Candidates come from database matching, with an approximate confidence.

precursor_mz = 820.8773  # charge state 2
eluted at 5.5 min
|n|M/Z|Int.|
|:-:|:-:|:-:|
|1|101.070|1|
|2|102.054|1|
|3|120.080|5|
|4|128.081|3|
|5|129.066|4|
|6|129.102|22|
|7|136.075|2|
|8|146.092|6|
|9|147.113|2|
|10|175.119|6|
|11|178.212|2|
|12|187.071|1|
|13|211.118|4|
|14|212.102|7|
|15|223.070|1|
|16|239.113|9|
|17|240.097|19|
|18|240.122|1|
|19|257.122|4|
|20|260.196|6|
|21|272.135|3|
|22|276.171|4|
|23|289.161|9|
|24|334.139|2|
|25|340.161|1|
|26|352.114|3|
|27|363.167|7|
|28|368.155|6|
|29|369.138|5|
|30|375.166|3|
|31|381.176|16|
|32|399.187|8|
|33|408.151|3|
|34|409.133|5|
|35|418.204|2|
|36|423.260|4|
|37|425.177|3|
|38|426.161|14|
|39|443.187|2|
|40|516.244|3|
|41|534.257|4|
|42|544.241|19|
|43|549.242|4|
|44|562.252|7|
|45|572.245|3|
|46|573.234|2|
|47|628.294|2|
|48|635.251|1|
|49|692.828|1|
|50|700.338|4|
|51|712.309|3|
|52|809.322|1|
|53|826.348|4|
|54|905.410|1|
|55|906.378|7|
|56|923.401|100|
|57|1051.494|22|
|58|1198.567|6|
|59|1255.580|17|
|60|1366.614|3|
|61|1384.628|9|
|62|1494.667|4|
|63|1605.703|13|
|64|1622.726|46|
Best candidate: QQEGFKPNYMENR
Match confidence: 0.99
Modifications: none
Bonds covered: 11 of 12
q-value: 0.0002
Precursor neutral mass: 1639.740 Da
Fragment assignments:
* 101.070 = a1
* 102.054 = immonium E
* 120.080 = immonium F
* 136.075 = immonium Y
* 175.119 = y1
* 187.071 = int(EG)
* 212.102 = int(PN)
* 239.113 = b2-H2O
* 240.097 = b2-NH3
* 257.122 = b2
* 272.135 = y2-NH3
* 276.171 = int(FK)
* 289.161 = y2
* 334.139 = int(EGF)
* 368.155 = b3-H2O
* 369.138 = b3-NH3
* 375.166 = int(PNY)
* 418.204 = y3
* 425.177 = b4-H2O
* 426.161 = b4-NH3
* 443.187 = b4
* 549.242 = y4
* 572.245 = b5-H2O
* 573.234 = b5-NH3
* 628.294 = y10^2
* 635.251 = int(PNYME)
* 692.828 = y11^2
* 700.338 = b6-H2O
* 712.309 = y5
* 809.322 = y6-NH3
* 826.348 = y6
* 906.378 = y7-NH3
* 923.401 = y7
* 1051.494 = y8
* 1198.567 = y9
* 1255.580 = y10
* 1366.614 = y11-H2O
* 1384.628 = y11
* 1494.667 = y12-H2O

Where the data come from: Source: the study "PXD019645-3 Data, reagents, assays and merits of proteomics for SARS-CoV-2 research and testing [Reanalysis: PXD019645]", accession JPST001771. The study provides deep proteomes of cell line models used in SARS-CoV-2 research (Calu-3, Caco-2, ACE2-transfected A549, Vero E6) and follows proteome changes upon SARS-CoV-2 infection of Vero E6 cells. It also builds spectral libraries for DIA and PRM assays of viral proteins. Cleaved with trypsin. For these measurements the instrument was Orbitrap Fusion Lumos.